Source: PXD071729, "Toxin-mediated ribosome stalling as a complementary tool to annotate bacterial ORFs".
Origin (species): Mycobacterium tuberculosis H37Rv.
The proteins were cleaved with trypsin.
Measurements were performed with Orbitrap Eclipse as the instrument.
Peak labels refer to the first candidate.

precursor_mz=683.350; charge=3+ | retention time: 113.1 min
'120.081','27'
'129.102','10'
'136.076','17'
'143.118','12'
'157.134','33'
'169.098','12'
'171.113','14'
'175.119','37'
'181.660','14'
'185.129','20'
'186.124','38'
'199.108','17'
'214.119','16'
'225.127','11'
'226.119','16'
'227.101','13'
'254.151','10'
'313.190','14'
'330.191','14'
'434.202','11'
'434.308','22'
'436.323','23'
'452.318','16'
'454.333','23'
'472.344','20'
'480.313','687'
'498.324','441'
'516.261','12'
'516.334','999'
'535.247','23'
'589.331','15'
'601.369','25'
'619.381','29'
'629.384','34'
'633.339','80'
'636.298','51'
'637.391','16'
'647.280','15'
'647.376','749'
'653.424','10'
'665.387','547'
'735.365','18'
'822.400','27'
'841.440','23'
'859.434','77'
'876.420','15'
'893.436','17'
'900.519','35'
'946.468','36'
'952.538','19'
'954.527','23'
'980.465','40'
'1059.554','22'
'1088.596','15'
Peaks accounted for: 175.119 [y1+], 633.339 [y5+], 859.434 [y7+], 946.468 [y8+], 1059.554 [y9+], 214.119 [b2+], 313.190 [b3+], 876.420 [b8+], 841.440 [y7-H2O+], 186.124 [a2+], 120.081 [imm(F)], 136.076 [imm(Y)]
Proposed peptide: NVVATDEFLLSPEPYPTR (probable, 90%)
Matched intensity: 9%; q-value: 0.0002; Protein match: [Acyl-carrier-protein] phosphodiesterase PptH (pptH, I6YEE1); Residues: 159-176; Protein's organism: Mycobacterium tuberculosis; Observed mass: 2047.028 Da; Order not fixed by the main ion series: N1-V2, A4-F8, P12-E13, P14-T17